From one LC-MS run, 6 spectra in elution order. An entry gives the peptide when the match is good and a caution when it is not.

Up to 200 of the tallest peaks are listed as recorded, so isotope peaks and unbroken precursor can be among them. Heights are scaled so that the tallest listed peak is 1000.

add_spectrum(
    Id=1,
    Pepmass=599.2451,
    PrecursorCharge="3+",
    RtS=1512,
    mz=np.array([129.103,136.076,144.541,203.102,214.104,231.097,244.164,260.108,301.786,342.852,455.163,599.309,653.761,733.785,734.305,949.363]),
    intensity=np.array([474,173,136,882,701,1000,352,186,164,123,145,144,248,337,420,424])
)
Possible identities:
  TEVC[Carbamidomethyl]GGDKGPC[Carbamidomethyl]C[Carbamidomethyl]AC[Carbamidomethyl]PK | 90%
Ions assigned:
129.10  y1-H2O
203.10  a2
231.10  b2
244.16  y2
260.11  internal-VC[Carbamidomethyl]
653.76  y12²⁺
733.79  y13²⁺
949.36  y8

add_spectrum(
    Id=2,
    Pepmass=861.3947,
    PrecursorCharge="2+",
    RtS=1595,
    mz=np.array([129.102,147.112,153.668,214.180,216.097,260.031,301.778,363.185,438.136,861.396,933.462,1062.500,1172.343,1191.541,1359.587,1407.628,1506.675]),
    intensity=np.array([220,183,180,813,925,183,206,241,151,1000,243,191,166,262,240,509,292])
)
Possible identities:
  SQVSEEEGREVESEK | 99%
Ions assigned:
129.10  y1-H2O
147.11  y1
216.10  b2
363.19  y3
933.46  y8
1062.50  y9
1191.54  y10
1359.59  b12
1407.63  y12
1506.68  y13

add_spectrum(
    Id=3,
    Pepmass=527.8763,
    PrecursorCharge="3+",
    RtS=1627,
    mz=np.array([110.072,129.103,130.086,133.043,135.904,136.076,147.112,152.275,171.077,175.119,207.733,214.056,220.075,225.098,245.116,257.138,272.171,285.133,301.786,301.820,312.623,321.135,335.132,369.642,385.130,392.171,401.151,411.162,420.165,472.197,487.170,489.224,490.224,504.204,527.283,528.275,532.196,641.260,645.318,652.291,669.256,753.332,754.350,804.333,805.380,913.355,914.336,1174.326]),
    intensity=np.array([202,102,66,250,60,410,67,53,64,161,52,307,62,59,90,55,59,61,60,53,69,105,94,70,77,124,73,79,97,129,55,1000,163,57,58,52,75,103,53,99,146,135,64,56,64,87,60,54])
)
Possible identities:
  C[Carbamidomethyl]SHFHC[Carbamidomethyl]TYPGC[Carbamidomethyl]R | 99%
Ions assigned:
110.07  H immonium
133.04  a1
136.08  Y immonium
175.12  y1
220.08  a2
225.10  internal-SH
245.12  y4²⁺
257.14  internal-HF-CO
285.13  internal-HF
335.13  b5²⁺
385.13  b3
392.17  y3
472.20  y4-NH3
489.22  y4
490.22  y4+i
504.20  a4
532.20  b4
641.26  a5
652.29  y5
669.26  b5
753.33  y6
913.36  y7

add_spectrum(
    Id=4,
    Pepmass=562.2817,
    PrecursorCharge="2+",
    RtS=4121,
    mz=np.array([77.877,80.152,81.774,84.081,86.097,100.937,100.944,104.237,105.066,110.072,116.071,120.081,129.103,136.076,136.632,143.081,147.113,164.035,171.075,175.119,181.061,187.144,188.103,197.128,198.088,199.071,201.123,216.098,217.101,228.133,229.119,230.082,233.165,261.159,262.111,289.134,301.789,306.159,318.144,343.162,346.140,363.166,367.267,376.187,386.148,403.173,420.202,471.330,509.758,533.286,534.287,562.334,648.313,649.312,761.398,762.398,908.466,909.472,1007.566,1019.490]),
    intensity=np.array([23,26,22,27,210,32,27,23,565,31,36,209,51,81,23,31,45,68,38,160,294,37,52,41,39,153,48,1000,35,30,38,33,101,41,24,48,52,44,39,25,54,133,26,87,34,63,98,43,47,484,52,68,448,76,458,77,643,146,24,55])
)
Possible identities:
  SQFLDLNMR | 99%
Ions assigned:
86.10  L/I immonium
120.08  F immonium
175.12  y1
188.10  a2
198.09  b2-H2O
199.07  b2-NH3
201.12  internal-LD-CO
216.10  b2
217.10  b2+i
228.13  internal-LN
229.12  internal-LD
233.17  internal-FL-CO
261.16  internal-FL
289.13  y2-NH3
306.16  y2
343.16  internal-DLN
346.14  b3-NH3
363.17  b3
376.19  internal-FLD
403.17  y3-NH3
420.20  y3
509.76  y8-H2O²⁺
533.29  y4
534.29  y4+i
648.31  y5
649.31  y5+i
761.40  y6
762.40  y6+i
908.47  y7
909.47  y7+i
1019.49  y8-NH3

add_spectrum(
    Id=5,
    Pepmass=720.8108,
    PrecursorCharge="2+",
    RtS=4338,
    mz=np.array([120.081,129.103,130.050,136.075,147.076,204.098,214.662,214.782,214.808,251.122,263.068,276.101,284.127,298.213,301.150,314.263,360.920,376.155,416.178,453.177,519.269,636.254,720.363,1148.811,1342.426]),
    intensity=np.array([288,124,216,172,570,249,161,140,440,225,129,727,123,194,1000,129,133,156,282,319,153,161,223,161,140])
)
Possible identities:
  MFGSNLDLM[Oxidation]DPGQ | 55%
  M[Oxidation]FGSNLDLMDPGQ | 30%
Ions assigned, taking the likeliest candidate:
120.08  F immonium
130.05  y1-NH3
147.08  y1
204.10  y2
251.12  a2
263.07  internal-M[Oxidation]D
284.13  y3-NH3
301.15  y3
376.16  internal-DLM[Oxidation]
416.18  y4

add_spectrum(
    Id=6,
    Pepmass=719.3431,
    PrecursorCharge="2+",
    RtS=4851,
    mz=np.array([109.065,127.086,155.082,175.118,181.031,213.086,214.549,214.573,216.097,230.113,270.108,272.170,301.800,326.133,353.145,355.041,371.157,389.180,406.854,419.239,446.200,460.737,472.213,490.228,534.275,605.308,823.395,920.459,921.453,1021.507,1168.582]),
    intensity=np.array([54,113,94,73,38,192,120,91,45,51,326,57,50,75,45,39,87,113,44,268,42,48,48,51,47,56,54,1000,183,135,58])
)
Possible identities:
  GPDFTPAFADFPR | 99%
Ions assigned:
127.09  a2
155.08  b2
175.12  y1
213.09  internal-PD
270.11  b3
272.17  y2
419.24  y3
460.74  y8²⁺
534.28  y4
605.31  y5
823.40  y7
920.46  y8
1021.51  y9
1168.58  y10

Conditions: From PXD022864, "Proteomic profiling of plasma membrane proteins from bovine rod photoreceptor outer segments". Species listed for the study: Bos taurus and Mus musculus. Experimental condition: material: retina serial section; section number: 5. Cleavage enzyme: trypsin. The mass spectrometer used was Q Exactive HF, with HCD as the fragmentation method.